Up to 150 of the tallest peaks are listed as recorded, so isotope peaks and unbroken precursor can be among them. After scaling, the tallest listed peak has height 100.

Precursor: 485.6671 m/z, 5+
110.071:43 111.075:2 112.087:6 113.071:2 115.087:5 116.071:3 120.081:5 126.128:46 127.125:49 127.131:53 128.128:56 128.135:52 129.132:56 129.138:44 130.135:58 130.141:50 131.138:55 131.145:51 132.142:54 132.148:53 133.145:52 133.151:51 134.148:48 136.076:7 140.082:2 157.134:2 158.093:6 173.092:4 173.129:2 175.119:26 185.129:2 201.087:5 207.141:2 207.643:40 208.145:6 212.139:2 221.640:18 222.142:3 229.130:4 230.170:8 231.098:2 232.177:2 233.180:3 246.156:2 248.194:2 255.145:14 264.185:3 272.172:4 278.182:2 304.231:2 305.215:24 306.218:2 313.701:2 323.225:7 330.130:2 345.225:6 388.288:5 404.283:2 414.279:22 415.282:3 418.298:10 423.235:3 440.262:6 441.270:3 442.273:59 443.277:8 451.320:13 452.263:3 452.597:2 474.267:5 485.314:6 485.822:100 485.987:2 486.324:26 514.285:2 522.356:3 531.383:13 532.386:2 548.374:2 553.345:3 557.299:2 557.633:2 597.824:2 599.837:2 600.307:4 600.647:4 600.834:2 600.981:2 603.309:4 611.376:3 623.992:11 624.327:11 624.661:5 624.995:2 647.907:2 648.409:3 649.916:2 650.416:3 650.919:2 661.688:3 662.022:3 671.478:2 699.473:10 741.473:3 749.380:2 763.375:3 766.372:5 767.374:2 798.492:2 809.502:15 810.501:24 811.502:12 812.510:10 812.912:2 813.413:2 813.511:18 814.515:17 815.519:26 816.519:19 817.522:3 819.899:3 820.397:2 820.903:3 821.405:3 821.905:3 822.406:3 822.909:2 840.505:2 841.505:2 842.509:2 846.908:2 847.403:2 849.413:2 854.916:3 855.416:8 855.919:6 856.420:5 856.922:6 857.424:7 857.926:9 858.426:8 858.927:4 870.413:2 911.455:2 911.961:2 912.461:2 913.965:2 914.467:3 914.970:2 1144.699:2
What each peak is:
- y1 +R, 175.119
- y2 +A, 246.156
- y3 +V, 345.225
- y4 +E, 474.267
- y5 +E, 603.309
- y6 +Y, 766.372
- y7^2 +K[TMTpro], 599.837
- y8^3 +R, 452.263
- y10^3 +AD, 514.285
- y11^3 +E, 557.299
- y12^3 +E, 600.307
- y13^3 +A, 623.992
- y14^3 +I, 661.688
- b1 +[TMTpro]-H, 442.273
- b1^2, 221.640
- b2^2 +I, 278.182
- b3^2 +A, 313.701
- y1-NH3, 158.093
- y2-NH3, 229.130
- a1, 414.279
- AEE internal, 330.130
- H immonium, 110.071
- R-NH3 immonium, 112.087
- Y immonium, 136.076
- cleaved tag, 305.215
- reporter ion, 126.128
- reporter ion, 127.125
- reporter ion, 127.131
- reporter ion, 128.128
- reporter ion, 128.135
- reporter ion, 129.132
- reporter ion, 129.138
- reporter ion, 130.135
- reporter ion, 130.141
- reporter ion, 131.138
- reporter ion, 131.145
- reporter ion, 132.142
- reporter ion, 132.148
- reporter ion, 133.145
- reporter ion, 133.151
- reporter ion, 134.148
- H immonium M+1, 111.075
- b1^2 M+1, 222.142
- cleaved tag M+1, 306.218
- a1 M+1, 415.282
- b1 M+1, 443.277
- y8^3 M+1, 452.597
- y11^3 M+1, 557.633
- y12^3 M+1, 600.647
- y12^3 M+2, 600.981
- y13^3 M+1, 624.327
- y13^3 M+2, 624.661
- y13^3 M+3, 624.995
- y14^3 M+1, 662.022
- y6 M+1, 767.374
Possible sequences:
- [TMTpro]-HIAEEADRK[TMTpro]YEEVAR 0.99
Chemical formula: C93[13C]14H172N26[15N]4O33
Precursor error: -2.6 ppm
Backbone bonds with an ion: 13 of 14
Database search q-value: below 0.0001

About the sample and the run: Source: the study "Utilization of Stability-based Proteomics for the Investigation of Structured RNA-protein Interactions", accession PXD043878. The sample under study is from Homo sapiens. The sample: strain: LNCaP; material: nuclear lysate. Proteolysis: trypsin. Acquisition details: instrument Orbitrap Exploris 480, fragmentation HCD.